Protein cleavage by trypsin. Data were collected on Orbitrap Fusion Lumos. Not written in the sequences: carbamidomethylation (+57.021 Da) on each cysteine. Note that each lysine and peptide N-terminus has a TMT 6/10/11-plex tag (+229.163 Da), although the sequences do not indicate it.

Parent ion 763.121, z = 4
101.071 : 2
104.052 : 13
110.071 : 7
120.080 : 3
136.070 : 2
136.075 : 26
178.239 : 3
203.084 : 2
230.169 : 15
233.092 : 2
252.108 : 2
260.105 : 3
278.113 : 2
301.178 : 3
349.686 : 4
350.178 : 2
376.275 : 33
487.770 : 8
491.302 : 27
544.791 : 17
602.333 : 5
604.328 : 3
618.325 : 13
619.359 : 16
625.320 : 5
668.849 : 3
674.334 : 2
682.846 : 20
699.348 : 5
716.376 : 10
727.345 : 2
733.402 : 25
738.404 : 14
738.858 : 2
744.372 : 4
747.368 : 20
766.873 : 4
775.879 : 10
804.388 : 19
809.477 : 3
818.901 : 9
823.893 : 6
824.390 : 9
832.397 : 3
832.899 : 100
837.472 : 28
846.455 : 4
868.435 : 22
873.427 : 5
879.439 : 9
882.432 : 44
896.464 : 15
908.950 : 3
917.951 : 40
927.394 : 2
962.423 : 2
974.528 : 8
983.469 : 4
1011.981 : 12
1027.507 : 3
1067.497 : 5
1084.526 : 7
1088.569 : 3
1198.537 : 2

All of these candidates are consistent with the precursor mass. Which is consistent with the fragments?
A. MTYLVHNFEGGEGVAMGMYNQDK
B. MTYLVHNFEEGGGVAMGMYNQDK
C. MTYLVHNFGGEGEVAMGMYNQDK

Candidate B. Matching b and y ions: 22 for A, 24 for B and 20 for C.

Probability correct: 0.99
Fragment matches:
ion	m/z
y1	376.275
y2	491.302
y3	619.359
y4	733.402
y5	896.464
y6	1027.507
y7	1084.526
b3	625.320
b4	738.404
b5	837.472
b6	974.528
b6++	487.770
b7	1088.569
b7++	544.791
b8++	618.325
b9++	682.846
b10++	747.368
b11++	775.879
b12++	804.388
b13++	832.899
b14++	882.432
b15++	917.951
b16++	983.469
b17++	1011.981
y3-NH3	602.333
y3-H2O++	301.178
y4-NH3	716.376
y5-NH3	879.439
y7-NH3	1067.497
y8-NH3	1198.537
b9-NH3++	674.334
b10-NH3++	738.858
b11-H2O++	766.873
b13-H2O++	823.893
b13-NH3++	824.390
b14-H2O++	873.427
b15-H2O++	908.950
a5	809.477
internal AM	203.084
internal HN	252.108
internal AMG	260.105
internal YN	278.113
immonium Q	101.071
immonium M	104.052
immonium H	110.071
immonium F	120.080
immonium Y	136.075
intact tag	230.169